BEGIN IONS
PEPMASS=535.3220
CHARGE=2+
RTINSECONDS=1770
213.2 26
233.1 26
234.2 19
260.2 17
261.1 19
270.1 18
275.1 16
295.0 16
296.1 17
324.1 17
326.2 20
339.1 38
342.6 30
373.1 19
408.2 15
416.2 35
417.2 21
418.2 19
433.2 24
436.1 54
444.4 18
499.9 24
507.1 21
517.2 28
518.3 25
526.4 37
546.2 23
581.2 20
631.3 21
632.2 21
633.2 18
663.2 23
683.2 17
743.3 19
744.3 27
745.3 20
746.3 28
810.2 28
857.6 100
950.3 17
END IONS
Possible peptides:
1. VLNNNAALIK: confident, 99%
Modifications: none | Precursor mass error: +0.3 ppm | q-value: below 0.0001 | From protein: SacPA operon antiterminator (sacT, P26212) | Protein's organism: Bacillus subtilis | Measured neutral mass: 1068.629 Da
Peak labels:
213.2 b2
260.2 y2
373.1 y3
444.4 y4
526.4 precursor-H2O^2
743.3 y7
857.6 y8

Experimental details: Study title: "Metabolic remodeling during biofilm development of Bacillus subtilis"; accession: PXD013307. The sample analysed here came from Bacillus subtilis subsp. subtilis NCIB 3610 = ATCC 6051 = DSM 10. Conditions of this sample: strain: NCIB 3610; material: pellicle biofilm cells; time: 28 h. Cleavage enzyme: trypsin. The technique used to fragment the peptides was HCD. Fragments were measured at unit resolution, so match them within 0.5 m/z.